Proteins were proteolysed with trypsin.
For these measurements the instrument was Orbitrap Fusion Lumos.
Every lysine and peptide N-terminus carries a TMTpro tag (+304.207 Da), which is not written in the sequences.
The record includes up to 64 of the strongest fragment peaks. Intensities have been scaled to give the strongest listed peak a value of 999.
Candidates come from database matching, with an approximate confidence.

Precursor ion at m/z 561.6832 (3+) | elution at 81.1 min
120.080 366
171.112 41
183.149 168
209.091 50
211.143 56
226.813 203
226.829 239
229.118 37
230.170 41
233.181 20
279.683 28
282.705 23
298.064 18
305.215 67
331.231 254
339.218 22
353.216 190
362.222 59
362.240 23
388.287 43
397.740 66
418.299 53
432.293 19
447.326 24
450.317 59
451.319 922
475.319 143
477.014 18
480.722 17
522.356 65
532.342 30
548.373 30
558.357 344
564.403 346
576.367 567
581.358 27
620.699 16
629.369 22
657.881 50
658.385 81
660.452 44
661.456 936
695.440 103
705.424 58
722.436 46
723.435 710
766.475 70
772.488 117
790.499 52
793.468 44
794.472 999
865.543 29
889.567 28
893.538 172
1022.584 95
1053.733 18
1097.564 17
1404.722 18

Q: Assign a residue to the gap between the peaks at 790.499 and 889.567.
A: The gap amounts to 99.068; the matching residue is valine (V) at residue mass 99.068.

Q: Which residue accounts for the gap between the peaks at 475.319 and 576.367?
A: Between the peaks lies a gap of 101.048, matching threonine (T), for which the residue mass is 101.048.

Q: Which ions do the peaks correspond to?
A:
451.319  y1+ +K
564.403  y2+ +I
282.705  y2++
661.456  y3+ +P
331.231  y3++
790.499  y4+ +E
889.567  y5+ +V
475.319  b2+ +GL
576.367  b3+ +T
723.435  b4+ +F
794.472  b5+ +A
893.538  b6+ +V
1022.584  b7+ +E
772.488  y4-H2O+
558.357  b3-H2O+
705.424  b4-H2O+
447.326  a2+
548.373  a3+
695.440  a4+
766.475  a5+
865.543  a6+
171.112  int. AV
183.149  int. PI-CO
211.143  int. PI
229.118  int. VE
120.080  Imm-F
305.215  intact tag

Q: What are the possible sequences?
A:
1) GLTFAVEPIK [99%]

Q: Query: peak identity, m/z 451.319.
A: At m/z 451.319: y1+, corresponding to the last residue (K), charge 1+.

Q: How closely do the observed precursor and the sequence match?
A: Computed m/z 561.6827, giving +0.8 ppm error.

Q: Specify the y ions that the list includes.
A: y1, y2, y3, y4 and y5.